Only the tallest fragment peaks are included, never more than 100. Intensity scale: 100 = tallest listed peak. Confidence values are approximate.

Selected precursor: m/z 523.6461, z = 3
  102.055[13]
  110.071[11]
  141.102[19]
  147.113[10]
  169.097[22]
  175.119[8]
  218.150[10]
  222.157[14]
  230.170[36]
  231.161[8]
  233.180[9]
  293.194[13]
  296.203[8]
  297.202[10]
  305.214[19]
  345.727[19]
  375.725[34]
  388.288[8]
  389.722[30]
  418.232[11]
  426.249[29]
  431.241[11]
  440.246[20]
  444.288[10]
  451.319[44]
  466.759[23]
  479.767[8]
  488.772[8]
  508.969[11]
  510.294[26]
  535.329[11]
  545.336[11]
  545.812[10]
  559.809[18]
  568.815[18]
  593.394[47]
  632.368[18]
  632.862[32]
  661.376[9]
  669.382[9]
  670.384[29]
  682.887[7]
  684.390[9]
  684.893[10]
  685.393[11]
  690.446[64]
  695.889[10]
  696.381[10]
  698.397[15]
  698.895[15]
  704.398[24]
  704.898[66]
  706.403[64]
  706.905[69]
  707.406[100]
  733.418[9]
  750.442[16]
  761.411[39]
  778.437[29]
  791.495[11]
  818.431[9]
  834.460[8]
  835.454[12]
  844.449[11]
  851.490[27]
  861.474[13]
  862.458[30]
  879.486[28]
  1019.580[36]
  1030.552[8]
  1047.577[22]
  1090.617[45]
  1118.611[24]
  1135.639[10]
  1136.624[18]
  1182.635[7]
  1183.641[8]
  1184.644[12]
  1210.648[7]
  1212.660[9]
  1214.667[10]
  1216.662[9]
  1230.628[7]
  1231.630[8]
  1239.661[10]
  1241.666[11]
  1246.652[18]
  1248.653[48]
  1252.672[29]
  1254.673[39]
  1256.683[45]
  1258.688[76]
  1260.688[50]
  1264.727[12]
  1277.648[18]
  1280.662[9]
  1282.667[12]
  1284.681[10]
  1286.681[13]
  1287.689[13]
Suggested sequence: (+304.21)-RTSETPAAK(+304.21) - secure, 99%
Modified residues: a TMTpro tag on the N-terminus and a TMTpro tag on K9
Elemental formula: C55[13C]14H119N15[15N]4O21
Monoisotopic mass: 1567.9179 Da
Mass error: -0.9 ppm
Bonds covered: 6 of 8
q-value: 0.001
Organism: Mus musculus
Observed mass: 1567.916 Da
Assigned peaks:
imm. E	102.055
b(1)++	231.161
y(3)++	297.202
whole tag	305.214
y(4)++	345.727
b(4)++	389.722
b(5)-H2O++	431.241
b(5)++	440.246
y(1)	451.319
b(6)-H2O++	479.767
b(6)++	488.772
b(2)-NH3	545.336
y(8)-H2O++	545.812
b(8)++	559.809
y(3)	593.394
b(3)-NH3	632.368
y(4)	690.446
a(4)	750.442
b(4)-NH3	761.411
b(4)	778.437
y(5)	791.495
a(5)	851.490
b(5)-H2O	861.474
b(5)-NH3	862.458
b(5)	879.486
a(7)	1019.580
b(7)-NH3	1030.552
b(7)	1047.577
a(8)	1090.617
b(8)	1118.611

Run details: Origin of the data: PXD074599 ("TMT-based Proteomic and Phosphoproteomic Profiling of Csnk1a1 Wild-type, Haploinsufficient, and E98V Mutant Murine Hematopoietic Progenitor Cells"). Species sampled: Mus musculus. Sample conditions: material: hematopoietic progenitor cells; extract: total proteome; mixed genotypes: Csnk1a1 wild type, heterozygous floxed, haploinsufficient, E98V mutant; fraction: 28. Digestion of the proteins employed trypsin. Setup: Orbitrap Exploris 480, HCD.